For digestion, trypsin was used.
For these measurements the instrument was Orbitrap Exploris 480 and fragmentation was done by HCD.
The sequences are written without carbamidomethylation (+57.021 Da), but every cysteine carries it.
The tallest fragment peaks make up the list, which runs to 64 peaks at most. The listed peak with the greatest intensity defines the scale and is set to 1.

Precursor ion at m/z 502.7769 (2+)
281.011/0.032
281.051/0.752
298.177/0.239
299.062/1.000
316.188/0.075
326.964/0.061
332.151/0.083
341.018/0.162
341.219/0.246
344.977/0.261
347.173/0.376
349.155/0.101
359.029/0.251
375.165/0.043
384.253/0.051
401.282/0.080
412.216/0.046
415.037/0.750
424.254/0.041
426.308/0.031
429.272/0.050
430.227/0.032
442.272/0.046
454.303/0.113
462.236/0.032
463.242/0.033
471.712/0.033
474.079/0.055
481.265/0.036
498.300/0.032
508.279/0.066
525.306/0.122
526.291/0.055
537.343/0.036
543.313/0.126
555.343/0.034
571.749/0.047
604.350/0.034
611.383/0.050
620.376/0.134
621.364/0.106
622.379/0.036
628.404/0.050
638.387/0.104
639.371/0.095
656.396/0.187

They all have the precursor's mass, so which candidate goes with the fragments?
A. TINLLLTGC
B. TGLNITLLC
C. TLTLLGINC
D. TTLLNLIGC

D, i.e. TTLLNLIGC. Compare the matched b and y ions: 2 for A, 0 for B, 2 for C and 6 for D.

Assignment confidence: 98%
Peak identities: 298.18 b3-H2O, 656.40 b6, 543.31 b5, 525.31 b5-H2O, 638.39 b6-H2O, 349.16 y3, 639.37 b6-NH3, 316.19 b3, 526.29 b5-NH3, 429.27 b4, 628.40 a6, 462.24 y4